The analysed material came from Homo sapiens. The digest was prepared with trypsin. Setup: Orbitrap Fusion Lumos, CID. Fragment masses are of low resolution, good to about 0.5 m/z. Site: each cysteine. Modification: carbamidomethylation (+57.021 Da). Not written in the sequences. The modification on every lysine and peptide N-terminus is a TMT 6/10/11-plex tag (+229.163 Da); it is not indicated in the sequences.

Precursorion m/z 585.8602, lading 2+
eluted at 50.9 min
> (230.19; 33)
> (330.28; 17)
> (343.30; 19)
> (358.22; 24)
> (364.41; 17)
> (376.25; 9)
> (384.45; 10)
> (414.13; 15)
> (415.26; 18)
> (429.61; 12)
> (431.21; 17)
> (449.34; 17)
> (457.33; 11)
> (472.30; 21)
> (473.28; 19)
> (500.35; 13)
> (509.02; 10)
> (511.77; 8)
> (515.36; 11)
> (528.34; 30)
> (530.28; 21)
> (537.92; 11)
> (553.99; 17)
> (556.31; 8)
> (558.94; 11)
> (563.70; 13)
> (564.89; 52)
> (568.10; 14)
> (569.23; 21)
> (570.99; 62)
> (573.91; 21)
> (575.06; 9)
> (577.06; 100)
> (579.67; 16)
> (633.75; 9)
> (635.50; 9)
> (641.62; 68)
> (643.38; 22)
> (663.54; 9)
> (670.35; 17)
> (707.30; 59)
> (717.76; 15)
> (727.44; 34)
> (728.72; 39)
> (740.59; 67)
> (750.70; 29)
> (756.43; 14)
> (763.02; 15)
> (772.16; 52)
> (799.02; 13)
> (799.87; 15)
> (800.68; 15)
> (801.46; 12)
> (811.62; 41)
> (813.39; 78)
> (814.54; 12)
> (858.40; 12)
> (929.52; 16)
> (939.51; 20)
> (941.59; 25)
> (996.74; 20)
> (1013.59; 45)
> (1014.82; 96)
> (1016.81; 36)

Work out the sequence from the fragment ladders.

Precursor m/z = 585.8602, charge = 2+, neutral mass = 1169.706 Da.

The y series is read from the C-terminus and starts from water plus a proton (19.018):
y ion 431.21: +412.19 = a gap, left open
y ion 530.28: +99.07 = V
y ion 643.38: +113.10 = L/I
y ion 756.43: +113.05 = L/I
y ion 813.39: +56.96 = G
Subtracting the last y ion from MH+: 357.32 = Q with the terminal +229.16

b series read N-terminus first; origin at a proton (1.007):
b1 358.22: +357.21 = Q with the terminal +229.16
b2 415.26: +57.04 = G
b3 528.34: +113.08 = L/I
b4 641.62: +113.28 = L/I
b5 740.59: +98.97 = V
b6 811.62: +71.03 = A
b7 939.51: +127.89 = Q
b8 996.74: +57.23 = G
Remainder from the last b ion to MH+ minus water: 155.96 = R

The peptide in the match is QGLLVAQGR, at 1169.708 Da by calculation. Caveat: nothing in these steps tells L from I.

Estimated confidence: almost certain
Labelled peaks: 330.28 -> a1; 358.22 -> b1; 415.26 -> b2; 431.21 -> y4; 500.35 -> a3; 528.34 -> b3; 530.28 -> y5; 577.06 -> p-H2O^2; 641.62 -> b4; 643.38 -> y6; 740.59 -> b5; 756.43 -> y7; 811.62 -> b6; 813.39 -> y8; 814.54 -> y8+i; 939.51 -> b7; 996.74 -> b8